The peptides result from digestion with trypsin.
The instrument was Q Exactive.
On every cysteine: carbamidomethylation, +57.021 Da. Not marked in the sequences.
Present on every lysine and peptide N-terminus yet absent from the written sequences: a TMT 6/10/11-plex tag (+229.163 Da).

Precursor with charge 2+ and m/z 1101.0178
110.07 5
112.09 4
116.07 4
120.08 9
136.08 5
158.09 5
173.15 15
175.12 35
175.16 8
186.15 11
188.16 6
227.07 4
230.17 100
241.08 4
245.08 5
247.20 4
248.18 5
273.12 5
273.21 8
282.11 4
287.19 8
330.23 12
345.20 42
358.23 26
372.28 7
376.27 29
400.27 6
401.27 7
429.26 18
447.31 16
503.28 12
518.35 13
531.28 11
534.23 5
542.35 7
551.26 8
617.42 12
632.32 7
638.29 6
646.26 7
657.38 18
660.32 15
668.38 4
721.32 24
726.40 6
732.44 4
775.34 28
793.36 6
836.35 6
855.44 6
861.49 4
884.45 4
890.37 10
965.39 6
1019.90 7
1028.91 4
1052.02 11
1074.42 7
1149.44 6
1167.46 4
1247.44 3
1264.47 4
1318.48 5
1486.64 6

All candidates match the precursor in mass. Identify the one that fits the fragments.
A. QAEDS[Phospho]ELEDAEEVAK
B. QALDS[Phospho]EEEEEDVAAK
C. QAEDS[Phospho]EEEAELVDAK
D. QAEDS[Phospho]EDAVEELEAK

Pick B, QALDS[Phospho]EEEEEDVAAK. Tally of matched b and y ions: 4 for A, 10 for B, 4 for C and 4 for D.

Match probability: 0.99
Peak labels: 230.17 whole tag, 330.23 a1, 358.23 b1, 376.27 y1, 401.27 a2, 429.26 b2, 447.31 y2, 518.35 y3, 542.35 b3, 617.42 y4, 657.38 b4, 726.40 b5-98, 732.44 y5, 855.44 b6-98, 861.49 y6, 1052.02 precursor-98^2, 1486.64 b11-98